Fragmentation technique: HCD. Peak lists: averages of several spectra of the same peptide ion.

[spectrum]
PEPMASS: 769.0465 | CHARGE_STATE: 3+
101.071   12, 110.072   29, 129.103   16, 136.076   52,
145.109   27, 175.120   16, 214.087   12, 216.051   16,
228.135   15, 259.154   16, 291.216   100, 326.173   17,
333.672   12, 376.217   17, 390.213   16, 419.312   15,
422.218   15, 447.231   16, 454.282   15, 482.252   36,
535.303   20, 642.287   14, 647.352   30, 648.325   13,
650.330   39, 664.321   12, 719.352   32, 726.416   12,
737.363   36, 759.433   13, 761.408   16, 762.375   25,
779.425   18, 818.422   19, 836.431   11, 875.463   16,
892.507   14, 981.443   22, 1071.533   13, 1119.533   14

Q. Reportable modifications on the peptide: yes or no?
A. Yes, it has an iTRAQ 4-plex tag on the N-terminus and oxidation on M9.

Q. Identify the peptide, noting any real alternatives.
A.
* [iTRAQ4plex]-EHAPSIIFM[Oxidation]DEIDSIGSQR: 99%

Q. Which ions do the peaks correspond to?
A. 175.120 y1; 390.213 y3; 447.231 y4; 647.352 y6; 762.375 y7; 875.463 y8; 1119.533 y10; 482.252 b3; 333.672 b5(2+); 779.425 b6; 892.507 b7; 648.325 b5-H2O; 761.408 b6-H2O; 101.071 Imm-Q; 110.072 Imm-H; 145.109 intact tag

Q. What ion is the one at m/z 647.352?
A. mz=647.352; ion=y6; description=the last 6 residues (SIGSQR), charge 1+

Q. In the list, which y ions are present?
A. y1, y3, y4, y6, y7, y8 and y10.

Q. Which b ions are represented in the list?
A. b3, b5, b6 and b7.